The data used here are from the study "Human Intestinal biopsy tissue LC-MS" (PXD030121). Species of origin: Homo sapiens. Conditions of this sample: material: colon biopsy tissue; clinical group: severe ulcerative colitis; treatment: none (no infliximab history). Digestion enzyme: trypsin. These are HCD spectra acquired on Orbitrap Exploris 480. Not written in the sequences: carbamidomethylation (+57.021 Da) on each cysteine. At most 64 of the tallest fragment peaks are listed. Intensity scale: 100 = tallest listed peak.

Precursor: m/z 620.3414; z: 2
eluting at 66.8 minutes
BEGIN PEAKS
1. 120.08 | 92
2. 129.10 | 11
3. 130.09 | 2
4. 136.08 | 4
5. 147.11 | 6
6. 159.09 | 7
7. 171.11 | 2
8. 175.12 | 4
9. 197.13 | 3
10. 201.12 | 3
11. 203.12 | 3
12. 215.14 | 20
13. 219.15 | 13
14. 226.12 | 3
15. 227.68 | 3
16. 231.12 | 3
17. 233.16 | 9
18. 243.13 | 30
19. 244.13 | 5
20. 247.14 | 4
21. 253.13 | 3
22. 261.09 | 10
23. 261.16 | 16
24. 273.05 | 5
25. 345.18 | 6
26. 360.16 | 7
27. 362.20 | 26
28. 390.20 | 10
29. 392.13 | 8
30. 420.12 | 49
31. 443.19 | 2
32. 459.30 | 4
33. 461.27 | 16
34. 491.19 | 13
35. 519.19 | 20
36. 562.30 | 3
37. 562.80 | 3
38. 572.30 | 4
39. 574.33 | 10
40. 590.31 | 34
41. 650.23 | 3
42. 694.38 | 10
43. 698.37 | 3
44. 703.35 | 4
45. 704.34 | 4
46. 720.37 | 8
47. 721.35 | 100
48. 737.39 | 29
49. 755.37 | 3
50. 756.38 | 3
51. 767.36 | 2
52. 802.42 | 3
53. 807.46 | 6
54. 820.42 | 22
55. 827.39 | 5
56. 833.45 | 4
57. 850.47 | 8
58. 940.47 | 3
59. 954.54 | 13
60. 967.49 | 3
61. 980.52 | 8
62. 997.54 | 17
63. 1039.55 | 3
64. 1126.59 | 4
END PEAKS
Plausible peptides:
1) LEFLYDK[+43.0058]LR: probable, 90%
Modified residues: carbamylation on K7; Elemental formula: C58H90N14O16; Precursor error: +1.9 ppm; From protein: Protein transport protein Sec31A (SEC31A, O94979); Residues: 1150-1158; Species: Homo sapiens; Neutral mass: 1238.668 Da; Stretches of unproven order: K7-L8
Peak annotations:
175.12,y1
459.30,y3
574.33,y4
737.39,y5
850.47,y6
997.54,y7
1126.59,y8
243.13,b2
390.20,b3
720.37,y5-17
833.45,y6-17
980.52,y7-17
215.14,a2
362.20,a3
120.08,Imm-F
136.08,Imm-Y